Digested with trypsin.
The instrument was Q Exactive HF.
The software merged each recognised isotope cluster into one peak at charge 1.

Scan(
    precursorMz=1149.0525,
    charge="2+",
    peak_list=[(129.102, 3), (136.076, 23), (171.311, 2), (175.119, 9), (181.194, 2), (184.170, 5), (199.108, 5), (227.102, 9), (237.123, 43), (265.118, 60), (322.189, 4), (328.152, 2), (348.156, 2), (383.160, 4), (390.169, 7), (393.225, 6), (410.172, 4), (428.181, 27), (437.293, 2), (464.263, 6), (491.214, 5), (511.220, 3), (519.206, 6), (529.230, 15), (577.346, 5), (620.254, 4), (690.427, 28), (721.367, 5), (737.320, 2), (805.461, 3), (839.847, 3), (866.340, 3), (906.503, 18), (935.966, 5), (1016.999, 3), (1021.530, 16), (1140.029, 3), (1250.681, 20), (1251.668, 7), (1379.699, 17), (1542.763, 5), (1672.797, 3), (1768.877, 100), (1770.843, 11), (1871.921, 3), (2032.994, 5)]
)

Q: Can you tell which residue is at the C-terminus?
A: Arginine, symbol R.

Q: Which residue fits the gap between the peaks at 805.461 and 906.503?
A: The residue matching the gap of 101.042 is threonine (T), residue mass 101.048.

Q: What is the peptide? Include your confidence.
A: TYYTPEYETKDTDILAAFR (99%)

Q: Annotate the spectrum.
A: 175.119 -> y1; 322.189 -> y2; 393.225 -> y3; 464.263 -> y4; 577.346 -> y5; 690.427 -> y6; 805.461 -> y7; 906.503 -> y8; 1021.530 -> y9; 1250.681 -> y11; 1379.699 -> y12; 1542.763 -> y13; 1768.877 -> y15; 2032.994 -> y17; 1016.999 -> y17^2+; 265.118 -> b2; 428.181 -> b3; 529.230 -> b4; 410.172 -> b3-H2O; 511.220 -> b4-H2O; 737.320 -> b6-H2O; 237.123 -> a2; 199.108 -> internal TP; 227.102 -> internal PE; 328.152 -> internal TPE; 390.169 -> internal PEY; 491.214 -> internal YTPE; 519.206 -> internal PEYE; 620.254 -> internal PEYET; 136.076 -> immonium Y

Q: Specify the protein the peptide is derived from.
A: Ribulose bisphosphate carboxylase large chain (rbcL, B3TN59), residues 23 to 41 (other genes whose proteins hold it: 3).

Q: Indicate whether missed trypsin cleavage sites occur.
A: Missed cleavage count: 1; located after K10.

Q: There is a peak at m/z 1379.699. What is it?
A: The signal at m/z 1379.699 is annotated y12: the last 12 residues (ETKDTDILAAFR), charge 1+.